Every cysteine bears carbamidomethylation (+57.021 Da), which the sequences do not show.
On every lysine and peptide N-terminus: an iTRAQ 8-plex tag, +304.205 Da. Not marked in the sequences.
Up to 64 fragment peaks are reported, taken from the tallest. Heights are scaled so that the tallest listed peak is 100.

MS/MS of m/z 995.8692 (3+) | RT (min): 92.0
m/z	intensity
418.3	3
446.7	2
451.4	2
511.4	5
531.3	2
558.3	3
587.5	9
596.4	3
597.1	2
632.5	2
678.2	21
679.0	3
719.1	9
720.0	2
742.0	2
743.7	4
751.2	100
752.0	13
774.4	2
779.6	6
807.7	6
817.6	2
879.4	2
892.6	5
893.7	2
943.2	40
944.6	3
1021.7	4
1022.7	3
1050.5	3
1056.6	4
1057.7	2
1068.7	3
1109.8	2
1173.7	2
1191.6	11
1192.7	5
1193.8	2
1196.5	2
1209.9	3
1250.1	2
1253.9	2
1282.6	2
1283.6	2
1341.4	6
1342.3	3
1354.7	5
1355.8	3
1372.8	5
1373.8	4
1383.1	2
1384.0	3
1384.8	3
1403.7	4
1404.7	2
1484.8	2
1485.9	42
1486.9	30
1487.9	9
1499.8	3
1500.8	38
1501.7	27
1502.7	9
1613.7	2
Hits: {"ILTFLESTYIPPSYISEM(ox)EK": "confident"}
PTMs: oxidation on M18 | Molecular formula: C124[13C]14H217N27[15N]2O41S | Calculated mass: 2984.5918 Da | Error: -2.0 ppm | Bond coverage: 12 of 19 | From protein: Nuclear pore membrane glycoprotein 210 (Nup210, P11654) | Measured neutral mass: 2984.586 Da | Residues whose order the peaks leave open: S7-T8, P12-Y14, I15-E19
Labelled peaks:
751.2: y10^2
1485.9: b10
1500.8: y10
1486.9: b10 13C
1501.7: y10 13C
1191.6: b8-H2O
807.7: y11^2
779.6: b4
1192.7: b8-H2O 13C
892.6: b5
1354.7: b9-H2O
1372.8: b9
1373.8: b9 13C
1021.7: b6
1056.6: y6
1403.7: y9
418.3: b1
1355.8: b9-H2O 13C
1022.7: b6 13C
1209.9: b8
1404.7: y9 13C
451.4: y1
531.3: b2
632.5: b3
1057.7: y6 13C
893.7: b5 13C

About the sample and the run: Sample origin: Rattus rattus. Protein cleavage by trypsin. Peptides were fragmented with CID and the spectra were recorded on LTQ Orbitrap Velos. Fragments were measured at unit resolution, so match them within 0.5 m/z.